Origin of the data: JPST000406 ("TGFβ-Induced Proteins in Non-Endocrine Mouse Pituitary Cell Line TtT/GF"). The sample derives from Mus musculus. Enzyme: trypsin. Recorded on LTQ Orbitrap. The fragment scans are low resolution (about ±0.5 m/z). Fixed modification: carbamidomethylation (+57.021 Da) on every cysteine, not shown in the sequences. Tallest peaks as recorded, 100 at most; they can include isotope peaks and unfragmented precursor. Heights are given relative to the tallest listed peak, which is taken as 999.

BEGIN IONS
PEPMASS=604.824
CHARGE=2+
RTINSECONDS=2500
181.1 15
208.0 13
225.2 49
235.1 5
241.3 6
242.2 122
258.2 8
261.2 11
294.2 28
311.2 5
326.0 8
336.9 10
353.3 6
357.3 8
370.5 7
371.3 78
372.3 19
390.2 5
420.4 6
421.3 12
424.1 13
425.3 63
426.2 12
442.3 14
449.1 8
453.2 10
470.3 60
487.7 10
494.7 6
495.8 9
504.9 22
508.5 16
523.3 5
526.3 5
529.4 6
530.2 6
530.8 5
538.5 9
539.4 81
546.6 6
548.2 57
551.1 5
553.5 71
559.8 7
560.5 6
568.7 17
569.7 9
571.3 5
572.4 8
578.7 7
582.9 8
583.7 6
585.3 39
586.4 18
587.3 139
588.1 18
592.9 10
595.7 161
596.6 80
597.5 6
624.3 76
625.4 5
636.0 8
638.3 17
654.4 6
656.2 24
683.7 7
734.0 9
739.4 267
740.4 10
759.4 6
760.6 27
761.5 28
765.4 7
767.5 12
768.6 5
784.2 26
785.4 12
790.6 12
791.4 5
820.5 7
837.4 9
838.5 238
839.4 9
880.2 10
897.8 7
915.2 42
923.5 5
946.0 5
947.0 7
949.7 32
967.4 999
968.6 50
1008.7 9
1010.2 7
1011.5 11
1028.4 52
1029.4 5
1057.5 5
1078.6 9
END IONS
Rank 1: IQEVDAQMLR[Label:13C(6)]
Confidence: 99%
PTMs: a heavy SILAC label on R10
Molecular formula: C44[13C]6H87N15O17S
Calculated mass: 1207.6326 Da
Intensity explained: 75%
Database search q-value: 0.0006
Species: Mus musculus
Order taken from the database: none
Ion assignments:
y8: 967.4
y6: 739.4
y7: 838.5
parent-H2O^2+: 595.7
b2: 242.2
y9-H2O^2+: 539.4
b3: 371.3
y5: 624.3
y4: 553.5
y3: 425.3
b4: 470.3
y9^2+: 548.2
b9: 1028.4
y8 M+1: 968.6
b2-NH3: 225.2
b5: 585.3
y8-H2O: 949.7
y2: 294.2
b7: 784.2
b6: 656.2
b3 M+1: 372.3
b5 M+1: 586.4
y3 M+1: 426.2
b7 M+1: 785.4
y6 M+1: 740.4
y7 M+1: 839.4
b9 M+1: 1029.4
y5 M+1: 625.4